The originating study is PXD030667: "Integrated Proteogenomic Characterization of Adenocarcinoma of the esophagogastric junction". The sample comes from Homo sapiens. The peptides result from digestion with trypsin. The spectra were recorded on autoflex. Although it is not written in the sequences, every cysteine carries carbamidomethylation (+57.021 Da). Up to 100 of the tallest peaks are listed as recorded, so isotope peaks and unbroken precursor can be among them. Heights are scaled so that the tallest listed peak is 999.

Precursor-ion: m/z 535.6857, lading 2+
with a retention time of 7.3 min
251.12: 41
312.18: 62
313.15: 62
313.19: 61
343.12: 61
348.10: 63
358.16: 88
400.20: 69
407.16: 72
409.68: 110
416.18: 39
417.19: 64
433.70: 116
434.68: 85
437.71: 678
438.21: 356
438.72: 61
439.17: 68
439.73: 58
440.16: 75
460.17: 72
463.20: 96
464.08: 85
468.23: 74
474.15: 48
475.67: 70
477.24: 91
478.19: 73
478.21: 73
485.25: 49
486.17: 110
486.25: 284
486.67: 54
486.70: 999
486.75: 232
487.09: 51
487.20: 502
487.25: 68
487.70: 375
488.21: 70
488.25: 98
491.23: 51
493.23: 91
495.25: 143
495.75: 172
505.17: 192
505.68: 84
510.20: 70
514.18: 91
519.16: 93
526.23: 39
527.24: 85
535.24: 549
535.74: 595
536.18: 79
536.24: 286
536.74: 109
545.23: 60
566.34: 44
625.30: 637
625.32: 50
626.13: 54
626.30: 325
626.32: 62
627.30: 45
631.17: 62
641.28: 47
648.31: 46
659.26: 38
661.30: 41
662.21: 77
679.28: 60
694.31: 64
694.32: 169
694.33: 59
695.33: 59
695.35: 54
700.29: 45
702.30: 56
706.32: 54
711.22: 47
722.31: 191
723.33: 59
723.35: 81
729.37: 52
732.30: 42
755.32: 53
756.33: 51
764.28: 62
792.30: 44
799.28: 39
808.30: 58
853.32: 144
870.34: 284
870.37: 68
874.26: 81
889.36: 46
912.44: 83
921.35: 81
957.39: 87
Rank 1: T[Phospho]PS[Phospho]PESHR
Estimated probability: 0.95
Molecular formula: C37H61N13O20P2
Mass error: -5.8 ppm
Share of listed intensity explained: 27%
Cleavages seen: 4 of 7
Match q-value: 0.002
Organism: Homo sapiens
Measured neutral mass: 1069.357 Da
Residues whose order the peaks leave open: P4-S6, H7-R8
Matched peaks: 312.18 -> y2 | 313.15 -> y5^2+ | 348.10 -> b3-H3PO4 | 486.70 -> parent-H3PO4^2+ | 487.20 -> parent-H3PO4^2+ isotope | 487.70 -> parent-H3PO4^2+ 2nd isotope | 625.30 -> y5 | 626.30 -> y5 isotope | 694.32 -> y6-H3PO4 | 695.33 -> y6-H3PO4 isotope | 792.30 -> y6 | 889.36 -> y7